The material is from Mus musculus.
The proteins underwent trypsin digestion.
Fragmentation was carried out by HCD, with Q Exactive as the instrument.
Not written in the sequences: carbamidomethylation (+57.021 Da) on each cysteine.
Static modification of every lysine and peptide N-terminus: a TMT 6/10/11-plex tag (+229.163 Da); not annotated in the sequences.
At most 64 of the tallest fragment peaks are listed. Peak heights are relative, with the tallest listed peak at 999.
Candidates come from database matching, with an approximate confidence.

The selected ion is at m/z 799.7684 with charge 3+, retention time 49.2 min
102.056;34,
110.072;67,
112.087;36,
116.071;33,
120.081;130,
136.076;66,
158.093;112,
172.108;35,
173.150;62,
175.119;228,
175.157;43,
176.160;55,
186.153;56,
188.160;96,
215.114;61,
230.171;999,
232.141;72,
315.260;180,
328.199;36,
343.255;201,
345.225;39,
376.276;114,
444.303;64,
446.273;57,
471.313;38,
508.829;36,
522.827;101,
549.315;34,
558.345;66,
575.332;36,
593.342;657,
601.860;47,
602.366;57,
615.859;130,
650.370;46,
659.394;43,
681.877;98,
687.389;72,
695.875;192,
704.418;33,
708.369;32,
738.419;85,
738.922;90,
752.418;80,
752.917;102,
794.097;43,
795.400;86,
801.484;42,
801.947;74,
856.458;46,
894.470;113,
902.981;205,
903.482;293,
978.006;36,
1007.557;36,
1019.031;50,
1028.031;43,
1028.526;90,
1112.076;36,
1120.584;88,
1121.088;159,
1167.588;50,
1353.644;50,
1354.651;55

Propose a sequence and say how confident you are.
ITNEKGECIVSDFTIGR - 0.99

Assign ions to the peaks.
102.056 (immonium E); 112.087 (immonium R-17); 120.081 (immonium F); 158.093 (y1-17); 175.119 (y1); 215.114 (y2-17); 230.171 (cleaved tag); 232.141 (y2); 315.260 (a1); 328.199 (y3-17); 343.255 (b1); 345.225 (y3); 444.303 (b2); 446.273 (y4); 522.827 (b5^2); 558.345 (b3); 575.332 (y5-18); 593.342 (y5); 615.859 (b7^2); 659.394 (a4); 687.389 (b4); 695.875 (b8^2); 708.369 (y6); 752.418 (b9^2); 752.917 (b9^2+i); 794.097 (precursor-17^3); 795.400 (y7); 801.947 (b10^2); 894.470 (y8); 902.981 (b12^2); 903.482 (b12^2+i); 1007.557 (y9); 1028.031 (y16^2); 1028.526 (y16^2+i); 1167.588 (y10); 1353.644 (y12); 1354.651 (y12+i)

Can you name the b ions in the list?
b1, b2, b3, b4, b5, b7, b8, b9, b10 and b12.

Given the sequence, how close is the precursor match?
The m/z should be 799.7665 in theory, so the error is +2.4 ppm.

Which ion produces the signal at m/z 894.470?
Peak at m/z 894.470, assigned y8: the last 8 residues (VSDFTIGR), charge 1+.

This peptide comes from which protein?
Nuclear pore complex protein Nup98-Nup96 (Nup98, Q6PFD9), residues 753 to 769.